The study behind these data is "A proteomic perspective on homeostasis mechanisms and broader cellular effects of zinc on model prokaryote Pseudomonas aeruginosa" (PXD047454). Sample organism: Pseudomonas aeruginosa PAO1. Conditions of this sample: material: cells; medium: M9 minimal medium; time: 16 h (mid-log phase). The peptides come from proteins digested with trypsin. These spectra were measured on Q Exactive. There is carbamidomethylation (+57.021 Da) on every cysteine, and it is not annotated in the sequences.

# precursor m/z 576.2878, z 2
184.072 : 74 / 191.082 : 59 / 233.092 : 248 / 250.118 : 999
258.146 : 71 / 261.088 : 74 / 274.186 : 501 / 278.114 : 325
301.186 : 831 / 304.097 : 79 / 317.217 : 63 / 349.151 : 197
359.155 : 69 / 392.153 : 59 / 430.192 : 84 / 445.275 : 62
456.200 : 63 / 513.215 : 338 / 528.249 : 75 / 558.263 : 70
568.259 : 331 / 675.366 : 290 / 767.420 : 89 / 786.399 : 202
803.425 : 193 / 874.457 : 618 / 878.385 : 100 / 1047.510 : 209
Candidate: NYAQTEQAVK, 0.99
Precursor mass error: -0.7 ppm
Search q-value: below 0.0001
Source protein: Lipopolysaccharide export system protein LptC (lptC, Q9HVV8)
Protein positions: 146-155
Organism: Pseudomonas aeruginosa
Measured neutral mass: 1150.561 Da
Assignments: [(317.217, "y3"), (445.275, "y4"), (675.366, "y6"), (803.425, "y7"), (874.457, "y8"), (278.114, "b2"), (349.151, "b3"), (786.399, "y7-NH3"), (261.088, "b2-NH3"), (250.118, "a2"), (359.155, "int. QTE"), (430.192, "int. AQTE")]